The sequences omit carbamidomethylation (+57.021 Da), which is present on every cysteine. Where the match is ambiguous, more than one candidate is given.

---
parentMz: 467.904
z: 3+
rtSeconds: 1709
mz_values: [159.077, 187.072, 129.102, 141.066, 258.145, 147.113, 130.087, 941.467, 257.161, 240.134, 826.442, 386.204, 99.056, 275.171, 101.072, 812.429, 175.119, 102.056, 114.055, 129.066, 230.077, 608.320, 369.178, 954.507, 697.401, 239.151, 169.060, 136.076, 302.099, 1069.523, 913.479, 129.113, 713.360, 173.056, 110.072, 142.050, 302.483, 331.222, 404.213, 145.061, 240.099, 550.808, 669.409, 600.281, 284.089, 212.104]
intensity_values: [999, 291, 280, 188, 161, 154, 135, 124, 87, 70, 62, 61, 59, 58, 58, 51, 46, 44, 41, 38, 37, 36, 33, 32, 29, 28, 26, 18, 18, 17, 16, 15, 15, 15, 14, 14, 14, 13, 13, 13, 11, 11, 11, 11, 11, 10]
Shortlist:
1) DADGGVDRIVEQK: 90%
Modifications: none | Chemical formula: C57H96N18O23 | Bond coverage: 5 of 12 | Protein match: Bifunctional protein GlmU (glmU, A0AAD3ZY69) | Residues: 151-163
Peaks accounted for: 101.072 (immonium Q); 102.056 (immonium E); 129.102 (y1-H2O); 129.113 (immonium R); 130.087 (y1-NH3); 145.061 (internal-DG-CO); 147.113 (y1); 159.077 (a2); 169.060 (b2-H2O); 173.056 (internal-DG); 187.072 (b2); 230.077 (internal-DGG); 257.161 (y2-H2O); 258.145 (y2-NH3); 275.171 (y2); 284.089 (b3-H2O); 302.099 (b3); 386.204 (y3-H2O); 404.213 (y3); 550.808 (y10 2+); 608.320 (y11 2+)

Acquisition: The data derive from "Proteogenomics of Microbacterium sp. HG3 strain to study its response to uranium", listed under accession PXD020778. The origin of the sample is Microbacterium sp. Sample conditions: strain: HG3. The digestion used trypsin. Acquired on Q Exactive HF.